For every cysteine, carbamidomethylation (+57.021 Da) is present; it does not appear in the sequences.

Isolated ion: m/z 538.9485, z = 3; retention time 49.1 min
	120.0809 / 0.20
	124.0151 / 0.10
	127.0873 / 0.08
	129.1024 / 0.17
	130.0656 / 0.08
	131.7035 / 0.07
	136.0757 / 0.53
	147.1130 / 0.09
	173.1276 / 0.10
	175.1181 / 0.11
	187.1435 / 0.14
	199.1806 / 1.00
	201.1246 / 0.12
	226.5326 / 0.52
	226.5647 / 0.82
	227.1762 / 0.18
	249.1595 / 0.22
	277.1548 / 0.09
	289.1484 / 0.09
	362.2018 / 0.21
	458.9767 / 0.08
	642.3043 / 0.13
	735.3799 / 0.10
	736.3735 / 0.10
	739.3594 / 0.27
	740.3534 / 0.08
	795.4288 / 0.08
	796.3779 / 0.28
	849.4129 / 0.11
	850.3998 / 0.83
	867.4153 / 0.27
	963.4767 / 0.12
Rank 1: IYSLTGLAGPPTCHK, fairly confident, 90%
Calculated monoisotopic mass: 1613.8236 Da; Precursor mass error: +0.1 ppm; Bond coverage: 6 of 14; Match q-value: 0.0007; Protein match: Eukaryotic translation initiation factor 2A (FOMPIDRAFT_1024669, S8E0Q7); Order not shown by the fragments: I1-Y2, S3-L7, P11-H14
Fragment matches:
147.1130	y1
642.3043	y5
739.3594	y6
796.3779	y7
867.4153	y8
277.1548	b2
129.1024	y1-H2O
849.4129	y8-H2O
963.4767	y9-NH3
249.1595	a2
136.0757	Y immonium

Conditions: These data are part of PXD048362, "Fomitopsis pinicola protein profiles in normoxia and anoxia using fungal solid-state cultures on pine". The material is from Fomitopsis pinicola. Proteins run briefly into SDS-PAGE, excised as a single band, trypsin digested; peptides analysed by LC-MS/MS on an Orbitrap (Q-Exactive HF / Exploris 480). The digest was prepared with trypsin. Acquired on Orbitrap Exploris 480.